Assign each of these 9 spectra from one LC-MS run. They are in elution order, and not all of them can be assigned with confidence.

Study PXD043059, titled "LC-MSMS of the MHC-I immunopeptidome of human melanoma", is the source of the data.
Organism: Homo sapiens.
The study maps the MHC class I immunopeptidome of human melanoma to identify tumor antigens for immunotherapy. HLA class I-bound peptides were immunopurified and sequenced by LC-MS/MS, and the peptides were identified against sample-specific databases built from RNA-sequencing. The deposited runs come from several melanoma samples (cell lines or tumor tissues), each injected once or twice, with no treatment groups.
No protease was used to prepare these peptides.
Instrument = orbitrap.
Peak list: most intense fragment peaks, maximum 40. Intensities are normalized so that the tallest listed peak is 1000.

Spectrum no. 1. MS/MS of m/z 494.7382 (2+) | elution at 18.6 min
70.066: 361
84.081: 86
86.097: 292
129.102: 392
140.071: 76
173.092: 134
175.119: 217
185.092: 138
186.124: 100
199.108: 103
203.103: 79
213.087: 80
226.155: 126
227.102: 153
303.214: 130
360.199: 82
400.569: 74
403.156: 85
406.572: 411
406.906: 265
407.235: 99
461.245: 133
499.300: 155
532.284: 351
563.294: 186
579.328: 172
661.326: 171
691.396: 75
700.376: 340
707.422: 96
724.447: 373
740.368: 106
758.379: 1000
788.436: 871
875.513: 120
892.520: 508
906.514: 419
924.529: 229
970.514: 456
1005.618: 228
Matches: {"ETPEATGAGR": 0.98}
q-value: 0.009
Marked peaks:
175.119,y1
360.199,y4
461.245,y5
532.284,y6
661.326,y7
758.379,y8
740.368,y8-H2O
213.087,b2-H2O
203.103,a2
70.066,immonium P

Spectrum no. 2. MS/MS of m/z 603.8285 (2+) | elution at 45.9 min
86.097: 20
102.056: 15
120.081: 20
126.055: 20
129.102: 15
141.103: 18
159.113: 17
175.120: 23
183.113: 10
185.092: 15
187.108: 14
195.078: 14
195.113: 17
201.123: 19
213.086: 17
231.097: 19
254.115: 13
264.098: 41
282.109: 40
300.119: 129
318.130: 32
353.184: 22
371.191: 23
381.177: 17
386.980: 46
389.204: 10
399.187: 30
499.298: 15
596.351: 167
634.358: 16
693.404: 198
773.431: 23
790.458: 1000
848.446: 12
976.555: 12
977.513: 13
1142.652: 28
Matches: {"ETSVPPPPAVGR": 0.98}
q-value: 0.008
Marked peaks:
175.120,y1
499.298,y5
596.351,y6
693.404,y7
790.458,y8
976.555,y10
231.097,b2
318.130,b3
773.431,y8-NH3
213.086,b2-H2O
300.119,b3-H2O
399.187,b4-H2O
102.056,a1
159.113,internal SV-CO
187.108,internal SV
195.113,internal PP

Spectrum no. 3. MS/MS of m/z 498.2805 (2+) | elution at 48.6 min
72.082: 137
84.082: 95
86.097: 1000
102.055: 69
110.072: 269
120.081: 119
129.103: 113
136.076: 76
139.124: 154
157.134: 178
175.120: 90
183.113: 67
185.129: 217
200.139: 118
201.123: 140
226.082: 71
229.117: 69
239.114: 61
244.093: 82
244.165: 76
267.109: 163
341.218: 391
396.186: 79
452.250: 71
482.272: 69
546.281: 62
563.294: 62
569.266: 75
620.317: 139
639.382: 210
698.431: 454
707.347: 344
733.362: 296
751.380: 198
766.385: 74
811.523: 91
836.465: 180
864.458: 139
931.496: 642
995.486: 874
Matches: {"HEIDGKALL": 0.40, "none of these": 0.60}
Marked peaks:
267.109,b2
751.380,b7
864.458,b8
733.362,b7-H2O
239.114,a2
836.465,a8
84.082,immonium K-NH3
86.097,immonium L/I
102.055,immonium E
110.072,immonium H

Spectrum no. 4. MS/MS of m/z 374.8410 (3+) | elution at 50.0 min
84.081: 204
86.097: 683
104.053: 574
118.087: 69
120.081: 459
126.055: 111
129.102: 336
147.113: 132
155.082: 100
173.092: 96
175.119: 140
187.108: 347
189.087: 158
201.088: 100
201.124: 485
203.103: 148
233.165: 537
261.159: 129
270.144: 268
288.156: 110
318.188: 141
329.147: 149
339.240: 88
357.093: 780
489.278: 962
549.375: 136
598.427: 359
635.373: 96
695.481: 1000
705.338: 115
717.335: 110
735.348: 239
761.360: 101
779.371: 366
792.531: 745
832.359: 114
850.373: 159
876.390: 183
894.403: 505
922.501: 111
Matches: unknown

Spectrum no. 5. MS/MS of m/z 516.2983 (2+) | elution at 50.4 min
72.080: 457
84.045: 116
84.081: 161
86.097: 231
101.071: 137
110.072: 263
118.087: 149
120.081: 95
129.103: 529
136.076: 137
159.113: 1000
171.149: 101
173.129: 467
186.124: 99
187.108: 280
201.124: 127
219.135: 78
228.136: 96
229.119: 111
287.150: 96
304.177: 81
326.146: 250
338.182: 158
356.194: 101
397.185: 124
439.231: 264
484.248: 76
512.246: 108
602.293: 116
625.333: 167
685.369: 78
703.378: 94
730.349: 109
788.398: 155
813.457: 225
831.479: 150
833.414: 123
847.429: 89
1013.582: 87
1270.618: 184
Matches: no confident match

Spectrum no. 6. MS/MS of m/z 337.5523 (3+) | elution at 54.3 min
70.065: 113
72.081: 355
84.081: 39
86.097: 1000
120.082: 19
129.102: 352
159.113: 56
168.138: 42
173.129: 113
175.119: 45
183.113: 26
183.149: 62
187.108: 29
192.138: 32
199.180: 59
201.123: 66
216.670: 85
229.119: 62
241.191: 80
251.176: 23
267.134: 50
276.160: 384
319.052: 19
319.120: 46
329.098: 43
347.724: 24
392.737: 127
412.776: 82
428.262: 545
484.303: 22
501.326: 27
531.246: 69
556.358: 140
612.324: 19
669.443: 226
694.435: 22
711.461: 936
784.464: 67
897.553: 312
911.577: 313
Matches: unknown

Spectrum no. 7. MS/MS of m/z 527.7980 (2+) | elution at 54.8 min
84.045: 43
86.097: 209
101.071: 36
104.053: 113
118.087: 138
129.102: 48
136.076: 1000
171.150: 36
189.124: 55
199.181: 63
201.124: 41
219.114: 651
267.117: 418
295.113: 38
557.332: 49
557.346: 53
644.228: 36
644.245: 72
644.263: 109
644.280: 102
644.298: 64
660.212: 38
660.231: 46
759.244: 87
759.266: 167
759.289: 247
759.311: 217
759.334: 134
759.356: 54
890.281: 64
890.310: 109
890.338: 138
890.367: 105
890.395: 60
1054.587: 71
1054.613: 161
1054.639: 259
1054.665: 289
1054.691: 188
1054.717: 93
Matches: no peptide assigned

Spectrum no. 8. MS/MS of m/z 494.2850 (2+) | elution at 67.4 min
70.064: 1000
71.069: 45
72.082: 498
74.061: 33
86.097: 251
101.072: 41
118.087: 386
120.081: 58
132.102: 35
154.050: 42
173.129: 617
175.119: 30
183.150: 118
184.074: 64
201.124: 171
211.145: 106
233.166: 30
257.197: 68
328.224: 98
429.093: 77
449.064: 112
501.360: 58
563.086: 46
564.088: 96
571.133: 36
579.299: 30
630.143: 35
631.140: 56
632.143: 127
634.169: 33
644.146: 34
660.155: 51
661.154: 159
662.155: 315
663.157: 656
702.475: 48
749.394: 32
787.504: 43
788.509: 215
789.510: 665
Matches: unassigned

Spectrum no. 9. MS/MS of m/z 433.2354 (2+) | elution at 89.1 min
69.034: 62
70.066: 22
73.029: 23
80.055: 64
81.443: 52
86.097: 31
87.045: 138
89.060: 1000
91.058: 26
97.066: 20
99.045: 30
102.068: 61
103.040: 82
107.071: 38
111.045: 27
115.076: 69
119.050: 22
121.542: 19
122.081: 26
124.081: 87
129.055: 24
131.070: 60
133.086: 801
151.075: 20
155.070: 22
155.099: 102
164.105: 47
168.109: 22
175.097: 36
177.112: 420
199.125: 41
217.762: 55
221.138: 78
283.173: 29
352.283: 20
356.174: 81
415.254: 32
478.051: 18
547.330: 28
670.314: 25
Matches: none found